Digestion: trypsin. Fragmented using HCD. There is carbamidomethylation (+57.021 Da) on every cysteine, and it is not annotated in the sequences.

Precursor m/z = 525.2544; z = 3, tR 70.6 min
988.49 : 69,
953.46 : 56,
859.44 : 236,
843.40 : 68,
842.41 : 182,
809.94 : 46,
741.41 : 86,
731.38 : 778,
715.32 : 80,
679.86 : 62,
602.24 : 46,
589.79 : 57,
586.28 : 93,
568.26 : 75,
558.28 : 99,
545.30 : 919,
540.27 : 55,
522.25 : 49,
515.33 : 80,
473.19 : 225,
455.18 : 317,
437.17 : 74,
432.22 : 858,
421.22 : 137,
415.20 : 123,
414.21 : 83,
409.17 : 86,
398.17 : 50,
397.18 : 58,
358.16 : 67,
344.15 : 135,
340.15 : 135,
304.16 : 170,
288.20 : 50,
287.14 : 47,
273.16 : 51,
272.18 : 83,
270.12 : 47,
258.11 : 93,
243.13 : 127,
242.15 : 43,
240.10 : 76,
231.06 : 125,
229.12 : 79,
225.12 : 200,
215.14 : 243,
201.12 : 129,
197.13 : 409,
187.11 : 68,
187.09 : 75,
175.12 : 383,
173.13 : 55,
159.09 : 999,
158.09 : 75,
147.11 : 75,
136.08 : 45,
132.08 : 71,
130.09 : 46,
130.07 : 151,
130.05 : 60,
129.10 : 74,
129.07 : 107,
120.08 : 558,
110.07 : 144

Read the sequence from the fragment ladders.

Precursor record: m/z 525.2544 | charge 3+ | neutral mass 1572.741 Da.

The y ladder begins at 19.018 (water plus a proton) and is read from the C-terminus:
y1 175.12: +156.10 = R
y2 304.16: +129.04 = E
y3 432.22: +128.06 = Q
y4 545.30: +113.08 = L/I
y5 731.38: +186.08 = W
y6 859.44: +128.06 = Q
y7 988.49: +129.05 = E
Mass difference, last y ion to MH+: 585.26 = unidentified residues

The b series goes from the N-terminus, and its starting value is a proton (1.007):
b2 243.13: +242.12 = a gap that could be E + L/I, or K + N
b3 358.16: +115.03 = D
b4 473.19: +115.03 = D
b5 586.28: +113.09 = L/I
b6 715.32: +129.04 = E

What the steps support is {242.12}DDLEQWLQER; they leave the rest open. I and L are not distinguished.

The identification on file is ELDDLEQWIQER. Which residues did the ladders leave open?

Gap 242.12 -> EL (242.127)
Calculated mass 1572.742 Da; observed 1572.741 Da.

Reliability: secure
Ions assigned: 175.12 -> y1+ +R; 304.16 -> y2+ +E; 432.22 -> y3+ +Q; 545.30 -> y4+ +I; 273.16 -> y4++; 731.38 -> y5+ +W; 859.44 -> y6+ +Q; 988.49 -> y7+ +E; 243.13 -> b2+ +EL; 358.16 -> b3+ +D; 473.19 -> b4+ +D; 586.28 -> b5+ +L; 715.32 -> b6+ +E; 158.09 -> y1-NH3+; 287.14 -> y2-NH3+; 414.21 -> y3-H2O+; 415.20 -> y3-NH3+; 842.41 -> y6-NH3+; 421.22 -> y6-H2O++; 225.12 -> b2-H2O+; 340.15 -> b3-H2O+; 455.18 -> b4-H2O+; 568.26 -> b5-H2O+; 215.14 -> a2+; 558.28 -> a5+; 201.12 -> int(LD-CO); 229.12 -> int(LD); 231.06 -> int(DD); 240.10 -> int(EQ-H2O); 242.15 -> int(IQ); 258.11 -> int(EQ); 344.15 -> int(LDD); 159.09 -> immonium W